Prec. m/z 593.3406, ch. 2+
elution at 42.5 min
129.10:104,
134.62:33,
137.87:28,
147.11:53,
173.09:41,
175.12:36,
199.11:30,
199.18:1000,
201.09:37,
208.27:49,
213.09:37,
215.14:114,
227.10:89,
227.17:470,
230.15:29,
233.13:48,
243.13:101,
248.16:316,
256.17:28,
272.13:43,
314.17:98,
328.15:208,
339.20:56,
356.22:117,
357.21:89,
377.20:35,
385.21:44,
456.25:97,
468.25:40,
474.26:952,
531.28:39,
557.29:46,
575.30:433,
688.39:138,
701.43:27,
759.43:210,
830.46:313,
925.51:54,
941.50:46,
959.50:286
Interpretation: LLEAAITPETK (very high)
Modifications: none | Chemical formula: C53H92N12O18 | Calculated monoisotopic mass: 1184.6653 Da | Share of listed intensity explained: 93% | Backbone bonds with an ion: 9 of 10 | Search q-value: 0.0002 | Protein match: Cystathionine gamma-lyase (CTH, P32929) | Position in protein: 142-152 | Measured neutral mass: 1184.667 Da | Order not fixed by the main ion series: none
Fragment assignments:
147.11	y1
248.16	y2
377.20	y3
474.26	y4
575.30	y5
688.39	y6
759.43	y7
830.46	y8
959.50	y9
227.17	b2
356.22	b3
129.10	y1-H2O
230.15	y2-H2O
456.25	y4-H2O
557.29	y5-H2O
941.50	y9-H2O
199.18	a2
173.09	internal-EA-CO
199.11	internal-TP
201.09	internal-EA
215.14	internal-IT
227.10	internal-PE
243.13	internal-LE
256.17	internal-AAI
272.13	internal-EAA
314.17	internal-LEA
328.15	internal-TPE
357.21	internal-AAIT
385.21	internal-LEAA

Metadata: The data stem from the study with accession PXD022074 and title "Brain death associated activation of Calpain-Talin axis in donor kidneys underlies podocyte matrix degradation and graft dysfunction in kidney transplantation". Sample species: Homo sapiens. The digesting enzyme was trypsin. What were the spectra measured on? Q Exactive HF.